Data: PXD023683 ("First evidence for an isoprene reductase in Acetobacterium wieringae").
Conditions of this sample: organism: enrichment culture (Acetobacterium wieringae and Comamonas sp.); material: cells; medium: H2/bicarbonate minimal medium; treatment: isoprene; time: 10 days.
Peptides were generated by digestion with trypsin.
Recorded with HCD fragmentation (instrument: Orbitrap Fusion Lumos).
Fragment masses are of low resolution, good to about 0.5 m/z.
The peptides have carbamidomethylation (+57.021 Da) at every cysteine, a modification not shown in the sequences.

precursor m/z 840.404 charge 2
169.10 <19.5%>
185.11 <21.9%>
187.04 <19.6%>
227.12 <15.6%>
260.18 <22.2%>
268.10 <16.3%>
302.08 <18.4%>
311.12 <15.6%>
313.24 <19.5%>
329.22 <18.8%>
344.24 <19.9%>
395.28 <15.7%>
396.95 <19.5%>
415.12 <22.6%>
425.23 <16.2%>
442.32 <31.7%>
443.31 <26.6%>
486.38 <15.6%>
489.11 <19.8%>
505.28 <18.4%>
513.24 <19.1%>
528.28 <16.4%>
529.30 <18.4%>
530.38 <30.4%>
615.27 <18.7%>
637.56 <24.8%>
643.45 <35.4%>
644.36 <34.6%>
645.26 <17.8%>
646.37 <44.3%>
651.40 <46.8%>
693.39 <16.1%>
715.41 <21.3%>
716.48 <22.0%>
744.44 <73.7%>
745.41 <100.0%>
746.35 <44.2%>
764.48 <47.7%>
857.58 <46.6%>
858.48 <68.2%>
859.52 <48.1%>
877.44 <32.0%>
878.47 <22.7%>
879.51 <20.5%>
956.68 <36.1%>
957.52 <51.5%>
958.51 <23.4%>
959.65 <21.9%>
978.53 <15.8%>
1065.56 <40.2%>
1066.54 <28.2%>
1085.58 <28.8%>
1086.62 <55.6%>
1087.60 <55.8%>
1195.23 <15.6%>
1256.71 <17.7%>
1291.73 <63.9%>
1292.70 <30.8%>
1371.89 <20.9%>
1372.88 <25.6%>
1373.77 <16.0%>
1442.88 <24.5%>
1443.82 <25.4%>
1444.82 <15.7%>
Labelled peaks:
1291.73 → y11
764.48 → y6
651.40 → y5
646.37 → y11(2+)
1065.56 → y9
877.44 → y7
1292.70 → y11+i
1066.54 → y9+i
637.56 → y11-18(2+)
878.47 → y7+i
260.18 → y2
187.04 → b2
169.10 → b2-18
615.27 → b6
302.08 → b3
978.53 → y8
486.38 → b5 or y4-18
Assignment: ADDSPESTILFDELK (confidence 99%)
Mods: none
Molecular formula: C73H114N16O29
Monoisotopic mass: 1678.7938 Da
Bonds covered: 9 of 14
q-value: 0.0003
Residues whose order the peaks leave open: A1-D2, P5-E6, F11-E13, L14-K15